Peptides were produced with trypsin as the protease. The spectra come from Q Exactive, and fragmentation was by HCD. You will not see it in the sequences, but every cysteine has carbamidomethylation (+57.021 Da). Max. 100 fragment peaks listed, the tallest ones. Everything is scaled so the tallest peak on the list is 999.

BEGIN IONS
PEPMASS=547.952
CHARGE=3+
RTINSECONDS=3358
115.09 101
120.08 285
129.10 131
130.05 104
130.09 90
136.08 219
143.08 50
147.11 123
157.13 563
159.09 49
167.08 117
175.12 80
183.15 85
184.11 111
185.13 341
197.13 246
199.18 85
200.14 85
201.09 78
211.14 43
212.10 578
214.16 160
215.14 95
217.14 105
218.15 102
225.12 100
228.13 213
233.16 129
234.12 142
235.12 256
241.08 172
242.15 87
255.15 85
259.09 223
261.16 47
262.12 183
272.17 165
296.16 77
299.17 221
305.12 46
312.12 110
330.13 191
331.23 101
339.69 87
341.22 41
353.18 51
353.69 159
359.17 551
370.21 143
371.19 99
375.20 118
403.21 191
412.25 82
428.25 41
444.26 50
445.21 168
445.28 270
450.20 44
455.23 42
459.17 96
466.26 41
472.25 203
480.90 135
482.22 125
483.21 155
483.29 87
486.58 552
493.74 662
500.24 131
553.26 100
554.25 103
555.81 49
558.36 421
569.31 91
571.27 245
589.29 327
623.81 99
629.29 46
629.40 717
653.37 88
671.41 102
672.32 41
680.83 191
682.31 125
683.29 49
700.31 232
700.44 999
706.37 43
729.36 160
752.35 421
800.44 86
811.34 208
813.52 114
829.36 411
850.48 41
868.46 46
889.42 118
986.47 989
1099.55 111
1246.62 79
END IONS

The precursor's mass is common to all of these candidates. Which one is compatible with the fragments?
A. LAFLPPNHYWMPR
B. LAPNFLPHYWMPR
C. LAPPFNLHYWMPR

B. Matches among the b and y ions: 10 for A, 15 for B and 10 for C.

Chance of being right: 0.99
Annotated peaks:
- y7, 986.47
- y7++, 493.74
- a2, 157.13
- y11+++, 486.58
- PNF internal, 359.17
- y5, 752.35
- b2, 185.13
- y4, 589.29
- imm. F, 120.08
- imm. Y, 136.08
- PNFL internal, 472.25
- y10++, 680.83
- y3, 403.21
- y6++, 445.21
- y2, 272.17
- y11++, 729.36
- y6, 889.42
- NFL internal, 375.20
- y8, 1099.55
- y9++, 623.81
- PNFLP internal, 569.31
- y2-NH3, 255.15
- y1, 175.12
- y9, 1246.62
- imm. W, 159.09
- y10-NH3++, 672.32